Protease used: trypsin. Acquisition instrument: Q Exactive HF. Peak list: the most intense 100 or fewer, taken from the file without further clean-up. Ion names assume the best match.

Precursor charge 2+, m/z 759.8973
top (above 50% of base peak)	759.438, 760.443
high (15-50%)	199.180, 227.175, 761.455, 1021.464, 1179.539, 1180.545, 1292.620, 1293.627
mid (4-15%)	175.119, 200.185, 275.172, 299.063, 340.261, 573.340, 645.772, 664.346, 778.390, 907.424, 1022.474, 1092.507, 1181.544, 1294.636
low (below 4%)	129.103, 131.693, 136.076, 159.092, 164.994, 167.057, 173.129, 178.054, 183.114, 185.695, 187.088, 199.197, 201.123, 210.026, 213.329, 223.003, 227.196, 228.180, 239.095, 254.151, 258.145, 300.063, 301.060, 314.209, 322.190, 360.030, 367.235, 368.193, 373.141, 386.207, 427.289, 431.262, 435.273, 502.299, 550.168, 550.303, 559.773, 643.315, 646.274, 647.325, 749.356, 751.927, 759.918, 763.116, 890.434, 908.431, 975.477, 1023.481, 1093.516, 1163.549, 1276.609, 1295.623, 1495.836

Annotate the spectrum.
175.12 y1+; 322.19 y2+; 435.27 y3+; 550.30 y4+; 664.35 y5+; 778.39 y6+; 907.42 y7+; 1021.46 y8+; 1092.51 y9+; 1179.54 y10+; 1292.62 y11+; 227.18 b2+; 340.26 b3+; 427.29 b4+; 647.33 y5-NH3+; 199.18 a2+; 173.13 internal-LS-CO; 183.11 internal-LS-H2O; 201.12 internal-LS; 314.21 internal-ILS; 200.19 a2+ isotope; 228.18 b2+ isotope; 908.43 y7+ isotope; 1022.47 y8+ isotope; 1023.48 y8+ 2nd isotope; 1093.52 y9+ isotope; 1180.55 y10+ isotope; 1181.54 y10+ 2nd isotope; 1293.63 y11+ isotope; 1294.64 y11+ 2nd isotope

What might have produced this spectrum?
IILSANENNDLFR [0.99]

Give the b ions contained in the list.
b2, b3 and b4.